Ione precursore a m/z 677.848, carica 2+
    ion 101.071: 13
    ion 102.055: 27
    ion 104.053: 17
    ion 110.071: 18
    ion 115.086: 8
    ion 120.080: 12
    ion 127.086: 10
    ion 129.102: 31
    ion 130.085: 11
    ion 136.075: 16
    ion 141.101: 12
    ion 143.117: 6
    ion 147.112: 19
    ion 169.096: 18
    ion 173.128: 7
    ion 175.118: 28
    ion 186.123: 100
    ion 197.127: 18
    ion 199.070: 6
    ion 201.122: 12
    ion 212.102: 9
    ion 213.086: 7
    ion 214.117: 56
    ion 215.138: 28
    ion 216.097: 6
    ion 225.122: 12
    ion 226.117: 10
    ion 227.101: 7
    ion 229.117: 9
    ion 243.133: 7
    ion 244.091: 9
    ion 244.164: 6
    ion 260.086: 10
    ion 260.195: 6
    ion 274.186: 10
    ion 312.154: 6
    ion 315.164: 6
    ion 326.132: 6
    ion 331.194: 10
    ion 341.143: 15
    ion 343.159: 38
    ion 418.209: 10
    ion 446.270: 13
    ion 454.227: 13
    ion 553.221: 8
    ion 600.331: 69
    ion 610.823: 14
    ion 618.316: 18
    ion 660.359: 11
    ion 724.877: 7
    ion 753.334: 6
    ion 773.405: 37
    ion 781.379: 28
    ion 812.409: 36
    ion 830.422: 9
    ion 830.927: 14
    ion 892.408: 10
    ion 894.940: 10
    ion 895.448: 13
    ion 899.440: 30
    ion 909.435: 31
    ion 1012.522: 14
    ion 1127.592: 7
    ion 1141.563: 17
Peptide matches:
  NVELSPDPNEIK	very high
Monoisotopic mass: 1353.6776 Da
Explained intensity: 46%
Cleavages seen: 7 of 11
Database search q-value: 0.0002
Source protein: isopentenyl-diphosphate Delta-isomerase (IDI1, A0A671Z182)
Taxon: Sparus aurata
Measured neutral mass: 1353.681 Da
Identified fragments:
    ion 101.071: 13 = ?
    ion 102.055: 27 = imm. E
    ion 104.053: 17 = ?
    ion 110.071: 18 = ?
    ion 115.086: 8 = ?
    ion 120.080: 12 = ?
    ion 127.086: 10 = ?
    ion 129.102: 31 = y1-H2O
    ion 130.085: 11 = y1-NH3
    ion 136.075: 16 = ?
    ion 141.101: 12 = ?
    ion 143.117: 6 = ?
    ion 147.112: 19 = y1
    ion 169.096: 18 = ?
    ion 173.128: 7 = ?
    ion 175.118: 28 = ?
    ion 186.123: 100 = a2
    ion 197.127: 18 = ?
    ion 199.070: 6 = ?
    ion 201.122: 12 = ?
    ion 212.102: 9 = ?
    ion 213.086: 7 = ?
    ion 214.117: 56 = b2
    ion 215.138: 28 = ?
    ion 216.097: 6 = ?
    ion 225.122: 12 = ?
    ion 226.117: 10 = ?
    ion 227.101: 7 = ?
    ion 229.117: 9 = ?
    ion 243.133: 7 = ?
    ion 244.091: 9 = ?
    ion 244.164: 6 = ?
    ion 260.086: 10 = ?
    ion 260.195: 6 = y2
    ion 274.186: 10 = ?
    ion 312.154: 6 = ?
    ion 315.164: 6 = a3
    ion 326.132: 6 = b3-NH3
    ion 331.194: 10 = ?
    ion 341.143: 15 = int PNE
    ion 343.159: 38 = b3
    ion 418.209: 10 = ?
    ion 446.270: 13 = ?
    ion 454.227: 13 = int PNEI
    ion 553.221: 8 = int PDPNE
    ion 600.331: 69 = y5
    ion 610.823: 14 = ?
    ion 618.316: 18 = ?
    ion 660.359: 11 = ?
    ion 724.877: 7 = ?
    ion 753.334: 6 = ?
    ion 773.405: 37 = ?
    ion 781.379: 28 = ?
    ion 812.409: 36 = y7
    ion 830.422: 9 = ?
    ion 830.927: 14 = ?
    ion 892.408: 10 = ?
    ion 894.940: 10 = ?
    ion 895.448: 13 = ?
    ion 899.440: 30 = y8
    ion 909.435: 31 = ?
    ion 1012.522: 14 = y9
    ion 1127.592: 7 = ?
    ion 1141.563: 17 = y10

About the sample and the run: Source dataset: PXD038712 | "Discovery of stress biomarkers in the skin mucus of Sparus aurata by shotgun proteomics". In terms of species, the sample is from Sparus aurata. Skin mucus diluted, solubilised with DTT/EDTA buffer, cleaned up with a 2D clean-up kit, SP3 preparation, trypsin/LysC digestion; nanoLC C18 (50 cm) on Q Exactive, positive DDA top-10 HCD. Sample conditions: material: skin mucus; treatment: hypoxia. Digestion was done with trypsin. Data acquired on Q Exactive.